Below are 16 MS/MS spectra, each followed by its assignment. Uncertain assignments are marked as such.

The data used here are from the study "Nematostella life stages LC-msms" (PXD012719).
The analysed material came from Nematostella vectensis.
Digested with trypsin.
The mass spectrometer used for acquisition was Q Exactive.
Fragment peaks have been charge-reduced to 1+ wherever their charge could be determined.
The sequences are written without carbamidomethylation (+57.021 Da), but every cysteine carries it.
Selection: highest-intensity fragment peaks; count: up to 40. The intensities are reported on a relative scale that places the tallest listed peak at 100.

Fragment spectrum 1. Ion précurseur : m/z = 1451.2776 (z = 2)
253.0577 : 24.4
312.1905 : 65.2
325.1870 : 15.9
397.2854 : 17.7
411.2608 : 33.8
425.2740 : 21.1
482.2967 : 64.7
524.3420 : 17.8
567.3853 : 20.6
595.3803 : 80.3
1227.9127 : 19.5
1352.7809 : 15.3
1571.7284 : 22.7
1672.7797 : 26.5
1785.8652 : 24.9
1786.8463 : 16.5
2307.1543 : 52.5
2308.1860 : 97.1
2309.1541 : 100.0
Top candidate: LPTLVAPGGIVVLTCPFTWLEEYTPK [weak]
Peak labels: 312.1905 -> b3, 325.1870 -> internal VAPG, 411.2608 -> internal PTLV, 425.2740 -> b4, 482.2967 -> internal PTLVA, 524.3420 -> b5, 567.3853 -> a6, 595.3803 -> b6, 2307.1543 -> y20

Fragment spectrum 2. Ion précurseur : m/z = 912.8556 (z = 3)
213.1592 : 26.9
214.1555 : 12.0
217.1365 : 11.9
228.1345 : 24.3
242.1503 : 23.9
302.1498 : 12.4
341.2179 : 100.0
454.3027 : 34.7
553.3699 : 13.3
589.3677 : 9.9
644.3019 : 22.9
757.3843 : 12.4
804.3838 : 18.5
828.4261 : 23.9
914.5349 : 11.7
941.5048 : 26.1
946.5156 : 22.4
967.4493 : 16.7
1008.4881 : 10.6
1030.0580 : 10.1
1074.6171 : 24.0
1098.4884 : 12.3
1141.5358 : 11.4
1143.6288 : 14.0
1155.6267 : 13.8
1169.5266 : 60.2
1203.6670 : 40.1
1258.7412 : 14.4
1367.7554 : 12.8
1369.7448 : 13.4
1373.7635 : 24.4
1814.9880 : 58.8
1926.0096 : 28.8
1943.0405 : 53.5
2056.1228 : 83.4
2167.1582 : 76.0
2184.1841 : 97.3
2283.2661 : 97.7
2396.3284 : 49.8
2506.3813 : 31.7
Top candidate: LVQLVQLQAQEIDALKDEITLLSR [very strong]
Mass error: +0.6 ppm
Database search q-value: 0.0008
Peak labels: 213.1592 -> b2, 214.1555 -> internal QL-CO, 228.1345 -> internal VQ, 242.1503 -> internal QL, 341.2179 -> b3, 454.3027 -> b4, 553.3699 -> b5, 589.3677 -> y5, 946.5156 -> y8, 1074.6171 -> y9, 1258.7412 -> y11, 1373.7635 -> y12, 1814.9880 -> y16, 1926.0096 -> y17-NH3, 1943.0405 -> y17, 2056.1228 -> y18, 2167.1582 -> y19-NH3, 2184.1841 -> y19, 2283.2661 -> y20, 2396.3284 -> y21, 2506.3813 -> y22-H2O

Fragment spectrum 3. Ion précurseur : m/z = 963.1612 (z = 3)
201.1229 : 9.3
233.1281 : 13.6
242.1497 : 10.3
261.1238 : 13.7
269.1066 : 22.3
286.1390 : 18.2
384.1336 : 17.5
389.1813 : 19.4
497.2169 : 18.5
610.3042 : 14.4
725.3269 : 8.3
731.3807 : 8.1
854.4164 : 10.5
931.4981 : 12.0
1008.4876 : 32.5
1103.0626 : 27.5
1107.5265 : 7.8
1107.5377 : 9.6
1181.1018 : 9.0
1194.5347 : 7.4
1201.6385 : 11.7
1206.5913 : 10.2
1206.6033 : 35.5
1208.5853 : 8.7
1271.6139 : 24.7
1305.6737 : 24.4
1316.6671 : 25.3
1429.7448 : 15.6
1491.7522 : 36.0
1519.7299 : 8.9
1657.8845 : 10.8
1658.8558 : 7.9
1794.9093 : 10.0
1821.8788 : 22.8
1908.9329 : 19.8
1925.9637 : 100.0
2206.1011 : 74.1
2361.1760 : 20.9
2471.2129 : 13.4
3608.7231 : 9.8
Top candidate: GIDIQGVPYVINVTFPDDKQNYVHR [weak]
Peak labels: 286.1390 -> b3, 1103.0626 -> y18++, 1181.1018 -> y20++, 1271.6139 -> y10, 1519.7299 -> y12, 1925.9637 -> b18-H2O, 2361.1760 -> y20

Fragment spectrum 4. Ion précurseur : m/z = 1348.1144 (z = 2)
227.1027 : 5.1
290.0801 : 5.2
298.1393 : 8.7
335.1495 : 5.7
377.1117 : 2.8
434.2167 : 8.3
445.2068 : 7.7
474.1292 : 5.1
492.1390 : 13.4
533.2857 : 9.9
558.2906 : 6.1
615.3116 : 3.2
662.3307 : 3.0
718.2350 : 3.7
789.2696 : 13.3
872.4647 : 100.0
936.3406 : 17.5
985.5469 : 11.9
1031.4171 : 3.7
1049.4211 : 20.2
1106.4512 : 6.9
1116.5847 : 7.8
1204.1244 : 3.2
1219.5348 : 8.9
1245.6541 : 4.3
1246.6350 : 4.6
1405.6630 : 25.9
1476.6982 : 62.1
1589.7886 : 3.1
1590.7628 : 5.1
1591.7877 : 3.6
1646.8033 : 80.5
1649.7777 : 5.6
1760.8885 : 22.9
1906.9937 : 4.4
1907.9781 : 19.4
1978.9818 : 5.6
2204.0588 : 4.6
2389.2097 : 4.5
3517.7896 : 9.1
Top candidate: CESDPEAFIGIACEMIPLEVVCR [very strong]
Mass error: -0.7 ppm
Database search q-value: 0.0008
Peak labels: 227.1027 -> internal PE, 290.0801 -> b2, 298.1393 -> internal PEA, 335.1495 -> y2, 377.1117 -> b3, 434.2167 -> y3, 445.2068 -> internal PEAF, 474.1292 -> b4-H2O, 492.1390 -> b4, 533.2857 -> y4, 558.2906 -> internal PEAFI, 615.3116 -> internal PEAFIG, 662.3307 -> y5, 718.2350 -> b6, 789.2696 -> b7, 872.4647 -> y7, 936.3406 -> b8, 985.5469 -> y8, 1031.4171 -> b9-H2O, 1049.4211 -> b9, 1106.4512 -> b10, 1116.5847 -> y9, 1219.5348 -> b11, 1405.6630 -> y11, 1476.6982 -> y12, 1589.7886 -> y13, 1646.8033 -> y14

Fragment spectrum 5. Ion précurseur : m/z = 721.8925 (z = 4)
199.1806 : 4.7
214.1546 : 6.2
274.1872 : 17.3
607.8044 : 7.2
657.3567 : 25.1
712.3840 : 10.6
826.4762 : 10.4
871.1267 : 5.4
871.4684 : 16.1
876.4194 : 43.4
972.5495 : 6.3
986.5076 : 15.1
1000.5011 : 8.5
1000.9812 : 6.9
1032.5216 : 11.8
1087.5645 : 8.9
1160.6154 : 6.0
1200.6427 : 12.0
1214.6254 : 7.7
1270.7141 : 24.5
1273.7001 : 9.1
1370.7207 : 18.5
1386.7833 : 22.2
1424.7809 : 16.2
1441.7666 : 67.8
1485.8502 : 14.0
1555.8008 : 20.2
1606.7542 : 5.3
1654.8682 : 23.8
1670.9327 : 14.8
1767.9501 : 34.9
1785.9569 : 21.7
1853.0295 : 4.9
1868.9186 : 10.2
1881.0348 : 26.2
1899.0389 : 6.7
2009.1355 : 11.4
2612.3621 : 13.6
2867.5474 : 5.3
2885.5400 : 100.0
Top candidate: RVVLRGETACIDGQVLLKPGFGEDVR [strong]
Mass error: +0.7 ppm
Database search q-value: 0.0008
Peak labels: 274.1872 -> y2, 871.1267 -> b24+++, 871.4684 -> b24+++ isotope, 876.4194 -> y8, 986.5076 -> y9-H2O, 1370.7207 -> b12, 1555.8008 -> b14, 1654.8682 -> b15, 1767.9501 -> b16, 1853.0295 -> a17, 1881.0348 -> b17, 2009.1355 -> b18, 2612.3621 -> y24-NH3

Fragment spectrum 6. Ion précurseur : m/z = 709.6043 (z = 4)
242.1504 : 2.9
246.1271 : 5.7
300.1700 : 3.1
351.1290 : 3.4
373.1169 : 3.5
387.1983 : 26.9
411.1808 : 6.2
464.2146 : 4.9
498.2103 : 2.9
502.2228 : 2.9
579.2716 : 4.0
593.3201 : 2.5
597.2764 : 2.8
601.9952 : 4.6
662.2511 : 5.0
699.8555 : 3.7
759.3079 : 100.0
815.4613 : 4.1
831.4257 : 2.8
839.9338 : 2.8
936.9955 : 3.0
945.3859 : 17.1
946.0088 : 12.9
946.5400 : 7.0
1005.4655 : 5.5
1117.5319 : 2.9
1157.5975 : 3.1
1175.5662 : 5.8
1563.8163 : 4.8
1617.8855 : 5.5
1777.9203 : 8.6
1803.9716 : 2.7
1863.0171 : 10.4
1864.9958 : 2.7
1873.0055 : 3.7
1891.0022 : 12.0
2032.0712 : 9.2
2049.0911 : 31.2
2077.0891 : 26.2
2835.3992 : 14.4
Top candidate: CLHSVGKPLKEGEKDVLWPCDPDR [strong]
Mass error: +1.3 ppm
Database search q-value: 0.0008
Peak labels: 246.1271 -> a2, 300.1700 -> internal LW, 373.1169 -> internal PCD, 387.1983 -> y3, 411.1808 -> b3, 498.2103 -> b4, 502.2228 -> y4, 579.2716 -> y9++, 593.3201 -> b16+++, 597.2764 -> b5, 662.2511 -> y5, 759.3079 -> y6, 831.4257 -> b15-NH3++, 839.9338 -> b15++, 936.9955 -> b17-H2O++, 945.3859 -> y7, 946.0088 -> b17++, 1563.8163 -> b14, 1777.9203 -> b16, 1863.0171 -> a17, 1873.0055 -> b17-H2O, 1891.0022 -> b17, 2049.0911 -> a18, 2077.0891 -> b18, 2835.3992 -> prec

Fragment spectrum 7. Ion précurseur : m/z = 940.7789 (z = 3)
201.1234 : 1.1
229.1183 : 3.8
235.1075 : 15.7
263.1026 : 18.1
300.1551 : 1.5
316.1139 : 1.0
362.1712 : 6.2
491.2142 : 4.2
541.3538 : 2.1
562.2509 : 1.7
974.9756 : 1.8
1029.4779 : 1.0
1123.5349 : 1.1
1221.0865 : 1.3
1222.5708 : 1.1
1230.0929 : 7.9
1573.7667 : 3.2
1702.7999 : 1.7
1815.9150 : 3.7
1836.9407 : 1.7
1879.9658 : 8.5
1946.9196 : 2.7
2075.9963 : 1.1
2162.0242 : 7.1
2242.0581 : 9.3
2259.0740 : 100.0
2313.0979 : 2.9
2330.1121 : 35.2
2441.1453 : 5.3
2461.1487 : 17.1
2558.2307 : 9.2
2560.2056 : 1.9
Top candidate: DFVEAPSQMLENWCWEKEPLRR [strong]
Mass error: -0.4 ppm
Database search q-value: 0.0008
Peak labels: 201.1234 -> internal VE-CO, 229.1183 -> internal VE, 235.1075 -> a2, 263.1026 -> b2, 300.1551 -> internal VEA, 362.1712 -> b3, 491.2142 -> b4, 541.3538 -> y4, 562.2509 -> b5, 1029.4779 -> y15-NH3++, 1221.0865 -> y19-H2O++, 1230.0929 -> y19++, 1573.7667 -> y11, 1702.7999 -> y12, 1815.9150 -> y13, 1946.9196 -> y14, 2162.0242 -> y16, 2242.0581 -> y17-NH3, 2259.0740 -> y17, 2313.0979 -> y18-NH3, 2330.1121 -> y18, 2441.1453 -> y19-H2O, 2558.2307 -> y20

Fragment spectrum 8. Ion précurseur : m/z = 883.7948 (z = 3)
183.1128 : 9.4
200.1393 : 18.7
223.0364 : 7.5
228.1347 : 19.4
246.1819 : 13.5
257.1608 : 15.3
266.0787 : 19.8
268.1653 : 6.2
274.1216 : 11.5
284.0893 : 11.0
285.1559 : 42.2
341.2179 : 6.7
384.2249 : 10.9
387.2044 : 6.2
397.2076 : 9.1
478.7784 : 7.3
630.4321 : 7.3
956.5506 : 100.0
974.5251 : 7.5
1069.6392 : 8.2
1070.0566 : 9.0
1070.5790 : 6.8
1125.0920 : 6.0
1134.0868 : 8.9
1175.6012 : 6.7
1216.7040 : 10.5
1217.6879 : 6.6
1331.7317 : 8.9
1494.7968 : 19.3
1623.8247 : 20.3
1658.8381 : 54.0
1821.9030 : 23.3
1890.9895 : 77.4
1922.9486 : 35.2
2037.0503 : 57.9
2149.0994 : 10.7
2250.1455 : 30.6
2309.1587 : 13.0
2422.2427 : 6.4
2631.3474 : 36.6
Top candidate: QVLCLLTYPDLLQDERFPSDVK [strong]
Mass error: +4.0 ppm
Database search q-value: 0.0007
Peak labels: 200.1393 -> a2, 228.1347 -> b2, 246.1819 -> y2, 341.2179 -> b3, 387.2044 -> internal LCL, 1070.5790 -> b9-H2O, 1658.8381 -> y14, 1821.9030 -> y15, 1922.9486 -> y16, 2149.0994 -> y18, 2309.1587 -> y19, 2422.2427 -> y20

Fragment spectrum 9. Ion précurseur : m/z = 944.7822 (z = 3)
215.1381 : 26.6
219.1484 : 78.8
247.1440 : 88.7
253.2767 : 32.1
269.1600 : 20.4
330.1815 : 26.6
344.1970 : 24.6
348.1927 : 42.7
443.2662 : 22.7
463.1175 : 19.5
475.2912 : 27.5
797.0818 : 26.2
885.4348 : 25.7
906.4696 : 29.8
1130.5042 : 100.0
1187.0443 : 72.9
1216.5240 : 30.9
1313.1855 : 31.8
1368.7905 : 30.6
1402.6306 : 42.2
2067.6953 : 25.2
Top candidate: VFTLLGDGEAAEGAVWEAMHFAGYYK [weak]
Peak labels: 215.1381 -> internal TL, 219.1484 -> a2, 247.1440 -> b2, 330.1815 -> b3-H2O, 348.1927 -> b3, 443.2662 -> b4-H2O, 475.2912 -> internal FTLL, 885.4348 -> y7, 1216.5240 -> y10, 1402.6306 -> y11

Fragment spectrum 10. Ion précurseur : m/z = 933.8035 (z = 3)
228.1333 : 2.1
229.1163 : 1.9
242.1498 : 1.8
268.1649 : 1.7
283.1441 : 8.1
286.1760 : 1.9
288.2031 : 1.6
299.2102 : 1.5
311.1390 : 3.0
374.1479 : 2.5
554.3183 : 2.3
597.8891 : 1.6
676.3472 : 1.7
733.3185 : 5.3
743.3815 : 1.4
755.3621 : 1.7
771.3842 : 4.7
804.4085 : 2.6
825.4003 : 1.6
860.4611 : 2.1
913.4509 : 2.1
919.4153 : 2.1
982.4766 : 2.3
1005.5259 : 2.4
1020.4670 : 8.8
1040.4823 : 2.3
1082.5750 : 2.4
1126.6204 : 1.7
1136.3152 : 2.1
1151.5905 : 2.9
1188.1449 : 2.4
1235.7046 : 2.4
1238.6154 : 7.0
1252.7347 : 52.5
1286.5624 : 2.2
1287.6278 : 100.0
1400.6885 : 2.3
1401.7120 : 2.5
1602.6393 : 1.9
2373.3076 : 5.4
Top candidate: SVVEENIAACVNLIPGITSVYMYEK [strong]
Mass error: +0.6 ppm
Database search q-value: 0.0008
Peak labels: 228.1333 -> internal NI, 229.1163 -> internal VE, 268.1649 -> b3-H2O, 286.1760 -> b3, 374.1479 -> internal CVN, 733.3185 -> y5, 771.3842 -> b7, 825.4003 -> b8-NH3, 913.4509 -> b9, 919.4153 -> y7, 1020.4670 -> y8, 1287.6278 -> y11, 1400.6885 -> y12

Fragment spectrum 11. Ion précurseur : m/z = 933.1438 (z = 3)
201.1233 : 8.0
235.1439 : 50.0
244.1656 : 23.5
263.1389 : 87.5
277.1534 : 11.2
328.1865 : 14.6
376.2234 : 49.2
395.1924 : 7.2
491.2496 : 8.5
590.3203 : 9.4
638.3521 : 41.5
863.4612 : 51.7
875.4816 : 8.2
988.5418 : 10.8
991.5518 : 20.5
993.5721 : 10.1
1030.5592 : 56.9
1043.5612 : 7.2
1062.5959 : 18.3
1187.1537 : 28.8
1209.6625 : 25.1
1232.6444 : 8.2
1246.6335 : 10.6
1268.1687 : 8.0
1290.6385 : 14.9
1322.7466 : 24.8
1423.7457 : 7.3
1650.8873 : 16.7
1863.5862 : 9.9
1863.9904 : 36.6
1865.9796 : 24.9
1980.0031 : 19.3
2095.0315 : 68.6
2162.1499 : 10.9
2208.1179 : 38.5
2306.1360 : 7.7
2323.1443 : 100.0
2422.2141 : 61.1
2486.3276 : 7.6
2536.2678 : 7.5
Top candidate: VYLVDIDDDVNDVLFAKPQPPAEPK [very strong]
Mass error: -4.5 ppm
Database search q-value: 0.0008
Peak labels: 235.1439 -> a2, 244.1656 -> y2, 263.1389 -> b2, 277.1534 -> internal YL, 328.1865 -> internal LVD, 376.2234 -> b3, 395.1924 -> internal PPAE, 491.2496 -> internal YLVD, 590.3203 -> b5, 638.3521 -> y6, 863.4612 -> y8, 875.4816 -> y16++, 991.5518 -> y9, 1062.5959 -> y10, 1209.6625 -> y11, 1322.7466 -> y12, 1650.8873 -> y15, 1980.0031 -> y18, 2095.0315 -> y19, 2208.1179 -> y20, 2306.1360 -> y21-NH3, 2323.1443 -> y21, 2422.2141 -> y22, 2536.2678 -> b23-H2O

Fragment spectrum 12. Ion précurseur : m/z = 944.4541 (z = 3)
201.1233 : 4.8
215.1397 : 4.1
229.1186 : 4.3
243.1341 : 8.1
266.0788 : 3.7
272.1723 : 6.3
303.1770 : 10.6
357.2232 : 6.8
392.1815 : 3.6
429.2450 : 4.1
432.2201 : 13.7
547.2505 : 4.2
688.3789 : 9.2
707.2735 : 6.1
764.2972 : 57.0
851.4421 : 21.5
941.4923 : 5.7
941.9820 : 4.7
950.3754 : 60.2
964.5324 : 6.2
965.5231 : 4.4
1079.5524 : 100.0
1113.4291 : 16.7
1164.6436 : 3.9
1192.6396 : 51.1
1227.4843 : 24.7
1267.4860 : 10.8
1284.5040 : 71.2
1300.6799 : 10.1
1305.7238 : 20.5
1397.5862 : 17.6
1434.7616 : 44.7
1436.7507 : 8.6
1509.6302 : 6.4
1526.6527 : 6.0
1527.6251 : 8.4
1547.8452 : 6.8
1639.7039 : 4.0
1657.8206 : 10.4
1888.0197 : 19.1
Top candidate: TRVPSFYLDILEIGNYWGCDEGAR [very strong]
Mass error: +0.7 ppm
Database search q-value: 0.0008
Peak labels: 201.1233 -> internal LD-CO, 215.1397 -> internal LE-CO, 229.1186 -> internal LD, 243.1341 -> internal LE, 303.1770 -> y3, 357.2232 -> b3, 392.1815 -> internal YLD, 432.2201 -> y4, 547.2505 -> y5, 688.3789 -> b6, 707.2735 -> y6, 764.2972 -> y7, 851.4421 -> b7, 941.4923 -> b16++, 950.3754 -> y8, 964.5324 -> b8, 1079.5524 -> b9, 1113.4291 -> y9, 1164.6436 -> a10, 1192.6396 -> b10, 1227.4843 -> y10, 1267.4860 -> y11-NH3, 1284.5040 -> y11, 1305.7238 -> b11, 1397.5862 -> y12, 1434.7616 -> b12, 1526.6527 -> y13, 1547.8452 -> b13, 1639.7039 -> y14

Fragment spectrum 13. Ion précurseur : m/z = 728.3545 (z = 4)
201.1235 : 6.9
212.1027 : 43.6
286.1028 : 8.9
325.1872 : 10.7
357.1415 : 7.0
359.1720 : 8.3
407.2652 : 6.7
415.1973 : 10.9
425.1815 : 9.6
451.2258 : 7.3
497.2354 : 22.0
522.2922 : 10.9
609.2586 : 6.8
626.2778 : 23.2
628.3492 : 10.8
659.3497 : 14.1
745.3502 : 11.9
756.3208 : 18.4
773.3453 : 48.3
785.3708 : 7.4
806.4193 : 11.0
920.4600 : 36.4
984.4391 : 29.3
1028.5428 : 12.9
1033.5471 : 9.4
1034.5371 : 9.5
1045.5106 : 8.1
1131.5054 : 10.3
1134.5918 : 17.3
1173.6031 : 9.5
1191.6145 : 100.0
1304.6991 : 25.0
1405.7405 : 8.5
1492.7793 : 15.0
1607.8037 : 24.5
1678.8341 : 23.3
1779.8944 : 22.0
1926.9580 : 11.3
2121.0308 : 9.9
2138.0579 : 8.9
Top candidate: PNLGDEFPNFTADSTIGTINFHDFIK [very strong]
Mass error: +0.6 ppm
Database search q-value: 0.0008
Peak labels: 212.1027 -> b2, 325.1872 -> b3, 359.1720 -> internal FPN, 407.2652 -> y3, 497.2354 -> b5, 522.2922 -> y4, 626.2778 -> b6, 659.3497 -> y5, 745.3502 -> a7, 756.3208 -> b7-NH3, 773.3453 -> b7, 806.4193 -> y6, 920.4600 -> y7, 984.4391 -> b9, 1033.5471 -> y8, 1131.5054 -> b10, 1134.5918 -> y9, 1173.6031 -> y10-H2O, 1191.6145 -> y10, 1304.6991 -> y11, 1405.7405 -> y12, 1492.7793 -> y13, 1607.8037 -> y14, 1678.8341 -> y15, 1779.8944 -> y16, 1926.9580 -> y17, 2121.0308 -> y19-NH3, 2138.0579 -> y19

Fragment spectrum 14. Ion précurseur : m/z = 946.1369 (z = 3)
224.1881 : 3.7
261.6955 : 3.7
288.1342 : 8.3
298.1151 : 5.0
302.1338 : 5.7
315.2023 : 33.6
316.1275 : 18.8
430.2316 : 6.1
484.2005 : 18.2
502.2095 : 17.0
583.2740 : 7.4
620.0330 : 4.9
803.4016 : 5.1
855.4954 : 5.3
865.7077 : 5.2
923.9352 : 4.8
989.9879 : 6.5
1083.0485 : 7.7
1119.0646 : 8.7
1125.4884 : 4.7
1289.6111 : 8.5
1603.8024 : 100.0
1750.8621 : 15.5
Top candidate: EWWVASVDLFPNEEAHANVIVDPAK [strong]
Mass error: +0.7 ppm
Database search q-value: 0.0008
Peak labels: 288.1342 -> a2, 298.1151 -> b2-H2O, 302.1338 -> internal SVD, 315.2023 -> y3, 316.1275 -> b2, 430.2316 -> y4, 484.2005 -> b3-H2O, 502.2095 -> b3, 583.2740 -> b4-H2O, 855.4954 -> y8, 989.9879 -> y18++, 1083.0485 -> y20++, 1603.8024 -> y15, 1750.8621 -> y16

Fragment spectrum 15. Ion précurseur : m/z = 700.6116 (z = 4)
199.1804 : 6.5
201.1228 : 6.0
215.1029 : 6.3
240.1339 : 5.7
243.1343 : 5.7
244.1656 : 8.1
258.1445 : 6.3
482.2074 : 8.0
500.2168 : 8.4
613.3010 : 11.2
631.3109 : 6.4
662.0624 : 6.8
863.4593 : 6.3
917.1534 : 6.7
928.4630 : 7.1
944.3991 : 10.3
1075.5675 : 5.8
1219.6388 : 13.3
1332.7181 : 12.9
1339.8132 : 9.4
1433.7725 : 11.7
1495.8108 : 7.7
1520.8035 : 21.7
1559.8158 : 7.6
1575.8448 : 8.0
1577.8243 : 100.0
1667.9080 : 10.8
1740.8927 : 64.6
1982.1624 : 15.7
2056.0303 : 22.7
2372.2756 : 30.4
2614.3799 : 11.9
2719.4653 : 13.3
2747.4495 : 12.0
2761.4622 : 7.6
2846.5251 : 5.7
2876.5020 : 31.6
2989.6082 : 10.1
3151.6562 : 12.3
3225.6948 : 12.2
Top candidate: EMASVLISDLYGSTLTRPDIASGFQK [strong]
Mass error: +0.4 ppm
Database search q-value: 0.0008
Peak labels: 201.1228 -> internal IS, 240.1339 -> y4++, 258.1445 -> y2-NH3, 500.2168 -> b5-H2O, 613.3010 -> b6-H2O, 631.3109 -> b6, 1219.6388 -> y11, 1332.7181 -> y12, 1433.7725 -> y13, 1520.8035 -> y14, 1559.8158 -> y15-H2O, 1577.8243 -> y15, 1740.8927 -> y16, 2056.0303 -> y19

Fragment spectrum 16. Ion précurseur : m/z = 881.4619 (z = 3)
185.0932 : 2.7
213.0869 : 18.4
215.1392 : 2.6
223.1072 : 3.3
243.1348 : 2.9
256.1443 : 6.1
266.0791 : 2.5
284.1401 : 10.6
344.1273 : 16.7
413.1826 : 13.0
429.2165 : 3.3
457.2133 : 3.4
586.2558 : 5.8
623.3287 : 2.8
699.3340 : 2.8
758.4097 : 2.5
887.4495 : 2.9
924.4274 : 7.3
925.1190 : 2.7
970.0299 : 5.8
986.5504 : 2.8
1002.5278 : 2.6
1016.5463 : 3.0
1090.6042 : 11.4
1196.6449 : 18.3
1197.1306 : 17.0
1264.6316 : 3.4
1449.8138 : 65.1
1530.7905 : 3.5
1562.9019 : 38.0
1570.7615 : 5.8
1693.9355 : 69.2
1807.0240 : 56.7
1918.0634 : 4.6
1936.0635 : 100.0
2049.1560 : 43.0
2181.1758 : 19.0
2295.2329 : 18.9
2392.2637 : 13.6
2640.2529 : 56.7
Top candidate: YSPDMLELMLPAISNLTLPPRDR [strong]
Mass error: +1.2 ppm
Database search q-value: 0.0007
Peak labels: 185.0932 -> internal SP, 213.0869 -> internal PD, 215.1392 -> internal LT, 223.1072 -> a2, 243.1348 -> internal LE, 344.1273 -> internal PDM, 429.2165 -> y3-NH3, 457.2133 -> internal PDML, 586.2558 -> internal PDMLE, 623.3287 -> y5-NH3, 699.3340 -> internal PDMLEL, 1090.6042 -> y19++, 1196.6449 -> y21++, 1449.8138 -> y13, 1562.9019 -> y14, 1693.9355 -> y15, 1807.0240 -> y16, 1918.0634 -> y17-H2O, 1936.0635 -> y17, 2049.1560 -> y18, 2295.2329 -> y20, 2392.2637 -> y21